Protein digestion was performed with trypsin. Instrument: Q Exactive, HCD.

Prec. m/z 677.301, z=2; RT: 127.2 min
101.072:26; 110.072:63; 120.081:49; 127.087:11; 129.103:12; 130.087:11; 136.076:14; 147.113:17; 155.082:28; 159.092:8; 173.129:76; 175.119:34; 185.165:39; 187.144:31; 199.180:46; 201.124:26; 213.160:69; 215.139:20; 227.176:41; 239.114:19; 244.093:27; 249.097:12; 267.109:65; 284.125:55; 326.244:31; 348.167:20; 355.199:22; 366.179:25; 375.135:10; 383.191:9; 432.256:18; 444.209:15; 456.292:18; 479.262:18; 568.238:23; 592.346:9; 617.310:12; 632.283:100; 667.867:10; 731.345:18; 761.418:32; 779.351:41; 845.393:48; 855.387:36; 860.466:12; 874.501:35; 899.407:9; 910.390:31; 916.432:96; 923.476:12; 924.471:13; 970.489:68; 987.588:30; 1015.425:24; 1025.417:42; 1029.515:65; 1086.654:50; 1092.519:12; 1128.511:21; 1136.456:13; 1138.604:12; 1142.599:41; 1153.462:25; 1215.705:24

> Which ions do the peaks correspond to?
101.072	immonium Q
120.081	immonium F
173.129	a2
175.119	y1
201.124	b2
375.135	internal-QDM
444.209	b4
568.238	y9-H2O++
632.283	y5
779.351	y6
910.390	y7
1025.417	y8
1136.456	y9-NH3

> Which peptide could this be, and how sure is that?
SIQDMFPNMDR (prob. 0.99)

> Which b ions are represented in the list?
b2 and b4.

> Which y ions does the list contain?
y1, y5, y6, y7 and y8.

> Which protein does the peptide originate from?
Toll-interacting protein (TOLLIP, Q5ZK05, Gallus gallus), residues 236 to 246.

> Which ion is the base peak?
The signal at m/z 632.283 is annotated y5: the last 5 residues (PNMDR), charge 1+.